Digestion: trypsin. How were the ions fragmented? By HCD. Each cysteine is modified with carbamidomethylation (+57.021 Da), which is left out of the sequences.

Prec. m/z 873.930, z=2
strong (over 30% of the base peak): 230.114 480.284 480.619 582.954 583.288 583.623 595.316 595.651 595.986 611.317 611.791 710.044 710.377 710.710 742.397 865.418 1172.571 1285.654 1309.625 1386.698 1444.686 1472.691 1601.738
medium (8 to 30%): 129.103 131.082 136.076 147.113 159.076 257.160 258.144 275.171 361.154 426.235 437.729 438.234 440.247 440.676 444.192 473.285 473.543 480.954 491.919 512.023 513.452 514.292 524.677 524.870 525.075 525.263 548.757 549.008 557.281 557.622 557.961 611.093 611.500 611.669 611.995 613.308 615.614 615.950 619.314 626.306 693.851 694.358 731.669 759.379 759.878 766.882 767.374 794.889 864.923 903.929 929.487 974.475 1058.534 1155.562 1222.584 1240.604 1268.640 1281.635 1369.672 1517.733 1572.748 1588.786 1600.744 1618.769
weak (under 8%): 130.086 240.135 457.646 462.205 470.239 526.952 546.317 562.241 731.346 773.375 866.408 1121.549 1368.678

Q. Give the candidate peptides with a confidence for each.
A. {"SAAMTLNERFTSYQK": "99%"}

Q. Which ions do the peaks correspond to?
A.
| m/z | ion |
|---|---|
| 147.113 | y1 |
| 275.171 | y2 |
| 438.234 | y3 |
| 525.263 | y4 |
| 626.306 | y5 |
| 773.375 | y6 |
| 929.487 | y7 |
| 1058.534 | y8 |
| 1172.571 | y9 |
| 1285.654 | y10 |
| 1386.698 | y11 |
| 693.851 | y11++ |
| 1517.733 | y12 |
| 759.379 | y12++ |
| 1588.786 | y13 |
| 794.889 | y13++ |
| 159.076 | b2 |
| 230.114 | b3 |
| 361.154 | b4 |
| 462.205 | b5 |
| 974.475 | b9 |
| 1121.549 | b10 |
| 1222.584 | b11 |
| 611.791 | b11++ |
| 1309.625 | b12 |
| 1472.691 | b13 |
| 1600.744 | b14 |
| 129.103 | y1-H2O |
| 130.086 | y1-NH3 |
| 257.160 | y2-H2O |
| 258.144 | y2-NH3 |
| 1155.562 | y9-NH3 |
| 1268.640 | y10-NH3 |
| 1368.678 | y11-H2O |
| 1369.672 | y11-NH3 |
| 444.192 | b5-H2O |
| 557.281 | b6-H2O |
| 131.082 | a2 |
| 1444.686 | a13 |
| 1572.748 | a14 |
| 864.923 | precursor-H2O++ |
| 865.418 | precursor-NH3++ |
| 136.076 | imm(Y) |
| 694.358 | y11++ 13C |
| 759.878 | y12++ 13C |
| 1601.738 | b14 13C |

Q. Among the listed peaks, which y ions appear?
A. y1, y2, y3, y4, y5, y6, y7, y8, y9, y10, y11, y12 and y13.

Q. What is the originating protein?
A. Bcl-2-associated transcription factor 1 (BCLAF1, Q9NYF8), residues 623 to 637.

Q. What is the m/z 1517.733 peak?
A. Assignment for m/z 1517.733: y12, i.e. the last 12 residues (MTLNERFTSYQK), charge 1+.